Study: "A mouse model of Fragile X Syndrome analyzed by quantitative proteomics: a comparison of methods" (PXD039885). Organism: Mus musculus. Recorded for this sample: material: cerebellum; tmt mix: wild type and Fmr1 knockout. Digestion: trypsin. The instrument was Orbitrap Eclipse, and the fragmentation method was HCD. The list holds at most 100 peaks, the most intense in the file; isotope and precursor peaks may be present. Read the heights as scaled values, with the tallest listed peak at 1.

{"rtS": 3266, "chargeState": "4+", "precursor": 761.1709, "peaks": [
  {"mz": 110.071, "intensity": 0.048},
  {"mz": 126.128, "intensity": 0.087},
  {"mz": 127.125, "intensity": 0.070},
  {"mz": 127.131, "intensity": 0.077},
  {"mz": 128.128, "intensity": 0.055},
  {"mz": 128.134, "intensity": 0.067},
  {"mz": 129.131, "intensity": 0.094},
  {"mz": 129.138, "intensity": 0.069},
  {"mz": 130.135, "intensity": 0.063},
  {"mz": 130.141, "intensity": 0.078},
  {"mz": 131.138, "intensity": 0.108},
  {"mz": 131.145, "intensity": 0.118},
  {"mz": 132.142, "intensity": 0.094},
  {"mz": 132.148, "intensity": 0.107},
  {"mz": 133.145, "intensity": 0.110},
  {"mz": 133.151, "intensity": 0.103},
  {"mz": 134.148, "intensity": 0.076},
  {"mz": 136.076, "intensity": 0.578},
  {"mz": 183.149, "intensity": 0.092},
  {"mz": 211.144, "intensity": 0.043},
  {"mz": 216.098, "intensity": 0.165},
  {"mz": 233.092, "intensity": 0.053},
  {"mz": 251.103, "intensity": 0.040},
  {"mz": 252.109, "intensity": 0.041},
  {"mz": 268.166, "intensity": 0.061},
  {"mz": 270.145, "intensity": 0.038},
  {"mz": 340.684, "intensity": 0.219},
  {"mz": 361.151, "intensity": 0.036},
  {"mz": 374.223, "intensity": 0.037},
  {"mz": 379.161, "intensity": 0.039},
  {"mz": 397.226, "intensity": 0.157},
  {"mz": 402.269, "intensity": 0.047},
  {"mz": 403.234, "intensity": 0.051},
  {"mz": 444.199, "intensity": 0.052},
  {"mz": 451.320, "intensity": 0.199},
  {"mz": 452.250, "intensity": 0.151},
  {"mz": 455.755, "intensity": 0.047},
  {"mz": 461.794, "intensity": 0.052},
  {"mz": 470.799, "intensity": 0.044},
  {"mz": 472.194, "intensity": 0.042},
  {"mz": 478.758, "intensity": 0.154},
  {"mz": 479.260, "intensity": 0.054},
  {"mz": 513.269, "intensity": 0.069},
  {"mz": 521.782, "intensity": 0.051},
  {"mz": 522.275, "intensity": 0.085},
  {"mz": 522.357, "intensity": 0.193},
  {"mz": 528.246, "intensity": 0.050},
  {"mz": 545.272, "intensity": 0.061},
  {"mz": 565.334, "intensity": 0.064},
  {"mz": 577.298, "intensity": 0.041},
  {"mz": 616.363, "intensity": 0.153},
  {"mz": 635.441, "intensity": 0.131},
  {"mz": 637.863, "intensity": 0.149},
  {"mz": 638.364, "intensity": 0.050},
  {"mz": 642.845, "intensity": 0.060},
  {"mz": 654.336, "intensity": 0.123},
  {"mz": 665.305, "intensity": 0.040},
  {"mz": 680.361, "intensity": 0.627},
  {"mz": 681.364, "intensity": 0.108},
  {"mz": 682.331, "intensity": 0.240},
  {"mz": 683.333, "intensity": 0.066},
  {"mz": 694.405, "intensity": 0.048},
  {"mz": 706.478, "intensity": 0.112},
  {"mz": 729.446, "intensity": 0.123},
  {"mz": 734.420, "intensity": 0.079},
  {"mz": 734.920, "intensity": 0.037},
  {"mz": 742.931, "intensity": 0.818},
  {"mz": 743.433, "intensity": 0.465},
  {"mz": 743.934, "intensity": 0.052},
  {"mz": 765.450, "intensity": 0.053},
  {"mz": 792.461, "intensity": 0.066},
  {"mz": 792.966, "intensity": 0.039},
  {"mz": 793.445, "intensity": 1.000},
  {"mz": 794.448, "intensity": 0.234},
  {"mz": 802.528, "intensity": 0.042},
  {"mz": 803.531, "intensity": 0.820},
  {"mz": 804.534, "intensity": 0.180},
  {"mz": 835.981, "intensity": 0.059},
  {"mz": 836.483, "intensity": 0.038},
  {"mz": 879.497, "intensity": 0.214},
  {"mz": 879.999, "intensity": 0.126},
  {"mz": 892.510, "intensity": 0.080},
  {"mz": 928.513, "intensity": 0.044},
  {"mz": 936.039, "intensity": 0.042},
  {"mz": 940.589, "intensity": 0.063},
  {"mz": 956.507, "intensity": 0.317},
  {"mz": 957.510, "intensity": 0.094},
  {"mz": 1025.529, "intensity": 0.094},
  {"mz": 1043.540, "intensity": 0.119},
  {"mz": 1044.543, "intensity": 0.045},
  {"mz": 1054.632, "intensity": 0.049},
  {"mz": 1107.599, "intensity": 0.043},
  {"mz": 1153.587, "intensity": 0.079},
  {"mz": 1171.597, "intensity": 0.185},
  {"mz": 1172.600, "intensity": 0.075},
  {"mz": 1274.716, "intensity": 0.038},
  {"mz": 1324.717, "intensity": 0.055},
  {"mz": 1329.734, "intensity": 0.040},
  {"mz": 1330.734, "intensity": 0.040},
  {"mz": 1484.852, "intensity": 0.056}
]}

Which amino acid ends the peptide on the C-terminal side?
Lysine (K).

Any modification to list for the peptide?
Yes, specifically a TMTpro tag on the N-terminus, oxidation on M1 and a TMTpro tag on K22.

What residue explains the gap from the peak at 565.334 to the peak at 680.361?
The gap amounts to 115.027; the matching residue is aspartate (D) at residue mass 115.027.

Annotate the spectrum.
* 451.320 = y1 +K[+304.2071]
* 522.357 = y2 +A
* 635.441 = y3 +L
* 706.478 = y4 +A
* 803.531 = y5 +P
* 402.269 = y5^2
* 940.589 = y6 +H
* 470.799 = y6^2
* 1054.632 = y7 +N
* 1274.716 = y9 +GY
* 637.863 = y9^2
* 694.405 = y10^2 +I
* 1484.852 = y11 +P
* 742.931 = y11^2
* 792.461 = y12^2 +V
* 835.981 = y13^2 +S
* 879.497 = y14^2 +S
* 936.039 = y15^2 +I
* 452.250 = b1 +[+304.2071]-M[+15.9949]
* 565.334 = b2 +L
* 680.361 = b3 +D
* 793.445 = b4 +L
* 956.507 = b5 +Y
* 1043.540 = b6 +S
* 1171.597 = b7 +Q
* 734.420 = y11-NH3^2
* 616.363 = b3-CH4SO
* 729.446 = b4-CH4SO
* 892.510 = b5-CH4SO
* 1025.529 = b6-H2O
* 1107.599 = b7-CH4SO
* 1153.587 = b7-H2O
* 765.450 = a4
* 928.513 = a5
* 183.149 = PI-CO internal
* 211.144 = PI internal
* 216.098 = SQ internal
* 233.092 = YS-H2O internal
* 251.103 = YS internal
* 252.109 = NH internal
* 268.166 = PIG internal
* 361.151 = YSQ-H2O internal
* 379.161 = YSQ internal
* 472.194 = GYNH internal
* 545.272 = PIGYN internal
* 682.331 = PIGYNH internal
* 110.071 = imm. H
* 136.076 = imm. Y
* 126.128 = reporter
* 127.125 = reporter
* 127.131 = reporter
* 128.128 = reporter
* 128.134 = reporter
* 129.131 = reporter
* 129.138 = reporter
* 130.135 = reporter
* 130.141 = reporter
* 131.138 = reporter
* 131.145 = reporter
* 132.142 = reporter
* 132.148 = reporter
* 133.145 = reporter
* 133.151 = reporter
* 134.148 = reporter
* 638.364 = y9^2 13C
* 681.364 = b3 13C
* 683.333 = PIGYNH internal 13C
* 734.920 = y11-NH3^2 13C
* 743.433 = y11^2 13C
* 743.934 = y11^2 13C2
* 792.966 = y12^2 13C
* 794.448 = b4 13C
* 804.534 = y5 13C
* 836.483 = y13^2 13C
* 879.999 = y14^2 13C
* 957.510 = b5 13C
* 1044.543 = b6 13C
* 1172.600 = b7 13C

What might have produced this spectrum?
[+304.2071]-M[+15.9949]LDLYSQISSVPIGYNHPALAK[+304.2071]
Certainty: 0.99
Close rivals: none in contention

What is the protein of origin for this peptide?
4-aminobutyrate aminotransferase, mitochondrial (Abat, P61922), residues 93 to 114.

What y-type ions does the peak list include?
y1, y2, y3, y4, y5, y6, y7, y9, y10, y11, y12, y13, y14 and y15.